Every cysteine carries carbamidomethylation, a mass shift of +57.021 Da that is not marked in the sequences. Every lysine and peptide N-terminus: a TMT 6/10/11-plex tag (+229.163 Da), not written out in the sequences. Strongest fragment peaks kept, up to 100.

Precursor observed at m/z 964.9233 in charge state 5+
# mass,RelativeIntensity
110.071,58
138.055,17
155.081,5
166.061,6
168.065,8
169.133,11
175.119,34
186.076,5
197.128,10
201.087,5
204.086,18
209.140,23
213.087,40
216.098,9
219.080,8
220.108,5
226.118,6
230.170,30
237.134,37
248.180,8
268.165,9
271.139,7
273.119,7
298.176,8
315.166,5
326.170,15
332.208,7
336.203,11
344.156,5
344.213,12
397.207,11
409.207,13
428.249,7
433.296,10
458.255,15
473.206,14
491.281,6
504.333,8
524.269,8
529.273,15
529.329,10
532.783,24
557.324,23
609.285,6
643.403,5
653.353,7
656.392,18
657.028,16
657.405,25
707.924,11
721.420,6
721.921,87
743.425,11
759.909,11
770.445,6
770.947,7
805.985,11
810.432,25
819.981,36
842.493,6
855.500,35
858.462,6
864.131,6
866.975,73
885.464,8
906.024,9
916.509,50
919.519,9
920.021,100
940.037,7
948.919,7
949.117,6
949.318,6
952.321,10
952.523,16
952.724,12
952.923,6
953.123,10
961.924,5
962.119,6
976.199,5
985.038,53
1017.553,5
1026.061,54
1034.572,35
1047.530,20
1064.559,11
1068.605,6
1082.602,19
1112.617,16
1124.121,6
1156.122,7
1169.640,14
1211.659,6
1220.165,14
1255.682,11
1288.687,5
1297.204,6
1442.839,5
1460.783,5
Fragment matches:
- 110.071: imm H
- 169.133: internal PV-CO
- 175.119: y1
- 197.128: internal PV
- 201.087: internal AE
- 209.140: internal VH-CO
- 213.087: internal PD
- 216.098: internal TN
- 219.080: internal M(ox)A
- 226.118: internal QP
- 230.170: intact tag
- 237.134: internal VH
- 268.165: internal PVA
- 271.139: internal NGV
- 273.119: internal TNG
- 315.166: internal TNV
- 326.170: internal EPV
- 336.203: internal VVH
- 344.156: internal ATNG
- 344.213: b1
- 397.207: internal EPVA
- 428.249: internal VITN
- 458.255: b2
- 473.206: internal PDIM(ox)
- 524.269: y9-NH3++
- 529.273: y4
- 529.329: a3
- 532.783: y9++
- 557.324: b3
- 609.285: internal PVAEPD
- 653.353: y11++
- 656.392: b4
- 657.028: y17+++
- 657.405: b8++
- 721.921: b9++
- 743.425: b5
- 759.909: y13++
- 770.445: b10++
- 770.947: b10++ isotope
- 810.432: y14++
- 819.981: b11++
- 842.493: b6
- 855.500: b12++
- 858.462: y15-NH3++
- 866.975: y15++
- 916.509: y16++
- 920.021: b13++
- 985.038: y17++
- 1017.553: b15-NH3++
- 1026.061: b15++
- 1034.572: y18++
- 1047.530: y9-NH3
- 1064.559: y9
- 1082.602: b16++
- 1112.617: y20++
- 1156.122: b17++
- 1169.640: y21++
- 1211.659: y22-NH3++
- 1220.165: y22++
- 1255.682: y23++
- 1442.839: b9
Call: NNVVSVNKEPVAEPDIM(ox)ATNGVVHVITNVLQPPANRPQER (0.99)
Mods: oxidation on M17 | Calculated mass: 4819.5809 Da | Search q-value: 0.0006 | Source protein: Transforming growth factor-beta-induced protein ig-h3 (TGFBI, Q15582) | Taxon: Homo sapiens | Measured neutral mass: 4819.580 Da | Residues the ladder does not order: N7-K8, P14-D15, G21-V22, N28-V29, L30-Q31, P32-R36, P37-E39

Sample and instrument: The material is from Homo sapiens. Proteins were proteolysed with trypsin. Instrument used: Q Exactive. Fragmentation used: HCD.